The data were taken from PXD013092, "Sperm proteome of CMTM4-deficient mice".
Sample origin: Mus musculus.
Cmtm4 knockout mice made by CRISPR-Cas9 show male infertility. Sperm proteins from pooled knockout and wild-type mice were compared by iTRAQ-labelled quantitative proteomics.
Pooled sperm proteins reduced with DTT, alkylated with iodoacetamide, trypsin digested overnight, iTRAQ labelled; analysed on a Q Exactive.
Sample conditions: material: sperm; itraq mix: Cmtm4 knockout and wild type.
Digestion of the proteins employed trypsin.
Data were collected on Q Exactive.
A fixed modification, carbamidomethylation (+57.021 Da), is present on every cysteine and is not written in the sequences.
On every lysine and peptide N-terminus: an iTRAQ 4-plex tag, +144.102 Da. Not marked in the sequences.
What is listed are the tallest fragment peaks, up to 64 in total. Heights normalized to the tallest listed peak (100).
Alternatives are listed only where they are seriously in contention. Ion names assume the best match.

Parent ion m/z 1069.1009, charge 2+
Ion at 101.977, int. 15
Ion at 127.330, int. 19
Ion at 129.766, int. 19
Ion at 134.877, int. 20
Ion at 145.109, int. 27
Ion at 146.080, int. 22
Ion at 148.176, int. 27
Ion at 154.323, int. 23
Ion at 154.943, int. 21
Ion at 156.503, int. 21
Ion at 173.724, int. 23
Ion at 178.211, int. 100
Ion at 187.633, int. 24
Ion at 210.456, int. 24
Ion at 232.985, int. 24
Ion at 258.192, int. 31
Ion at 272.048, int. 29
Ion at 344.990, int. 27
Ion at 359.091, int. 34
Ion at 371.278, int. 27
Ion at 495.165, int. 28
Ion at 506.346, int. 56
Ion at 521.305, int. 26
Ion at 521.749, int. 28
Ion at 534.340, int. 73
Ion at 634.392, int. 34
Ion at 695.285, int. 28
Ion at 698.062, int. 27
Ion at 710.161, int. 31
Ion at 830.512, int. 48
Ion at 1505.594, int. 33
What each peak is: 145.109 tag ion, 258.192 b1+, 371.278 b2+, 506.346 a3+, 521.305 y3+, 534.340 b3+, 634.392 y4+, 830.512 y6+
Peptide call: LLYLLESTDDPVITEK
Chance of being right: 90%
Elemental formula: C92[13C]6H161N19[15N]2O31
Theoretical neutral mass: 2136.1809 Da
Precursor error: +3.0 ppm
Share of listed intensity explained: 33%
Backbone bonds with an ion: 6 of 15
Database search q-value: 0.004
Organism: Mus musculus
Neutral mass: 2136.187 Da